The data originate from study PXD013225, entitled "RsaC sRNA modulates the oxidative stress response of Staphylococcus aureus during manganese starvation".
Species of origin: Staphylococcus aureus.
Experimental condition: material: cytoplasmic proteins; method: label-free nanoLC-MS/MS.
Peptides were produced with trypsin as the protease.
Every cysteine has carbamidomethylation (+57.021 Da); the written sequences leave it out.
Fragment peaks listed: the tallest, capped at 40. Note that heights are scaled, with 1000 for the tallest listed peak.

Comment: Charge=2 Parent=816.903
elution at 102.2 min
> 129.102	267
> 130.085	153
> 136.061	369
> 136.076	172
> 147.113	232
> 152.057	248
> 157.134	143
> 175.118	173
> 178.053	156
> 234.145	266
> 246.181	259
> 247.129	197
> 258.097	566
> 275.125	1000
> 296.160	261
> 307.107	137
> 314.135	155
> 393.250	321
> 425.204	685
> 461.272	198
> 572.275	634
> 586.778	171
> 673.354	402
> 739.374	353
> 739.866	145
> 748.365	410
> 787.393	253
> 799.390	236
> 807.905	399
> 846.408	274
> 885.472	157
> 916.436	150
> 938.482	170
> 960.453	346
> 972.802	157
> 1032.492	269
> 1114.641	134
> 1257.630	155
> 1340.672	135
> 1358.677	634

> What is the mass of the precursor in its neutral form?
1631.791 Da, the result of (m/z minus 1.00728) times 2.

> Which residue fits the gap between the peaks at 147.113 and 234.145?
The peaks are 87.032 apart, matching serine (S) with residue mass 87.032.

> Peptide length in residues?
The peptide has 14 residues.

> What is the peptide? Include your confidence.
HHTEVLENPDNISK, confident

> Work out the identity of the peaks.
y1-H2O = 129.10, y1-NH3 = 130.09, y1 = 147.11, y2 = 234.15, a2 = 247.13, b2 = 275.13, y4 = 461.27, y6 = 673.35, y13-H2O 2+ = 739.37, y13-NH3 2+ = 739.87, y13 2+ = 748.37, y7 = 787.39, prec-H2O 2+ = 807.91, b7 = 846.41, y8 = 916.44, b8 = 960.45, y11 = 1257.63, y12-H2O = 1340.67, y12 = 1358.68